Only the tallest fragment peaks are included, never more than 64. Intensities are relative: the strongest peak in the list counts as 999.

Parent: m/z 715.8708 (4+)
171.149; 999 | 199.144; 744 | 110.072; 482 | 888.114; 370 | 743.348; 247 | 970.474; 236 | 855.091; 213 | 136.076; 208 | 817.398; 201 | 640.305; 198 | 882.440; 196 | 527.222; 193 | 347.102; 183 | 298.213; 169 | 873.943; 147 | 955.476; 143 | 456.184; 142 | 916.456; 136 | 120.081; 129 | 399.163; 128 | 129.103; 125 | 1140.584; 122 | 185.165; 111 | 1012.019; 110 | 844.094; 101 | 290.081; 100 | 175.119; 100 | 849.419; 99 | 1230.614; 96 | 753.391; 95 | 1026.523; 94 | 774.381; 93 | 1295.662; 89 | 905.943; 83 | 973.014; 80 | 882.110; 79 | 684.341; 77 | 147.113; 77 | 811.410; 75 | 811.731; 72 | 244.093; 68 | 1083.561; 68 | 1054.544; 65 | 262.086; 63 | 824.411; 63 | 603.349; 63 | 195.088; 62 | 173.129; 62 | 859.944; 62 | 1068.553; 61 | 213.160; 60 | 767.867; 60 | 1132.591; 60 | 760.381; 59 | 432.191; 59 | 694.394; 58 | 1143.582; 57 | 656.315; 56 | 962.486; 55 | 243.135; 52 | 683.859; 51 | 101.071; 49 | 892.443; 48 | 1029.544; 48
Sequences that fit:
* VVVLESRPTENPTAHSNLYILAGHEN | near certain, 99%
Mods: none; Formula: C125H198N36O41; Calculated mass: 2859.4515 Da; Share of listed intensity explained: 59%; From protein: Mitogen-activated protein kinase kinase kinase kinase 5 (MAP4K5, Q9Y4K4); Location: 819-844; Organism: Homo sapiens; Measured neutral mass: 2859.454 Da; Order not fixed by the main ion series: S6-A14, H24-N26
Peaks accounted for:
- 110.072: imm H
- 136.076: imm Y
- 171.149: a(2)
- 185.165: internal-VL-CO
- 195.088: internal-GH
- 199.144: b(2)
- 213.160: internal-VL
- 243.135: internal-LE
- 244.093: y(2)-H2O
- 298.213: b(3)
- 399.163: y(3)
- 456.184: y(4)
- 527.222: y(5)
- 640.305: y(6)
- 684.341: y(12)²⁺
- 753.391: y(7)
- 774.381: y(21)³⁺
- 817.398: y(22)³⁺
- 855.091: y(23)³⁺
- 888.114: y(24)³⁺
- 916.456: y(8)
- 973.014: b(18)²⁺
- 1029.544: y(9)
- 1054.544: b(19)²⁺
- 1143.582: y(10)
- 1230.614: y(11)

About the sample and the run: The sample originates from Homo sapiens. Which fragmentation method? HCD.